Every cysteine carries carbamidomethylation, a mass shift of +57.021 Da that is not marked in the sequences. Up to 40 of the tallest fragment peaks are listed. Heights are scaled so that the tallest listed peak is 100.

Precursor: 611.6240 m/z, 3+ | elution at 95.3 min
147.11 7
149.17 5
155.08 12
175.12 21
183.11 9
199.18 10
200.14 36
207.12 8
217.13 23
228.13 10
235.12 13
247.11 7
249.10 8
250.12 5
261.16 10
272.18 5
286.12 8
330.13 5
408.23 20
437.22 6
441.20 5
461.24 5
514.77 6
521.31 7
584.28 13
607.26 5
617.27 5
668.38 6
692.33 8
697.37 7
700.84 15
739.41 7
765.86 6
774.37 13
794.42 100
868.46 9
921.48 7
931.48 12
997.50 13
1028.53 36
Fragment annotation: 175.12 y1 | 437.22 y3 | 584.28 y4 | 697.37 y5 | 794.42 y6 | 931.48 y7 | 1028.53 y8 | 514.77 y8++ | 700.84 y12++ | 774.37 y13++ | 286.12 b3 | 692.33 y12-NH3++ | 765.86 y13-NH3++ | 155.08 int(GP) | 207.12 int(PH-CO) | 235.12 int(PH) | 617.27 int(PFGSNN)
Assignment: MGPFGSNNPHPLFFDR
Probability: 99%
PTMs: none
Elemental formula: C84H117N23O22S
Calculated mass: 1831.8464 Da
Share of listed intensity explained: 56%
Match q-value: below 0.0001

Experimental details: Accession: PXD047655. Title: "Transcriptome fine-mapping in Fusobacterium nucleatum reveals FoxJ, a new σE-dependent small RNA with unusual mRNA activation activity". Derived from Fusobacterium nucleatum subsp. nucleatum ATCC 23726. Sample conditions: strain: ATCC 23726; material: cells; genome: NZ_CP028109.1. The proteins had been digested by trypsin. Instrument: Orbitrap Fusion (fragmentation by HCD).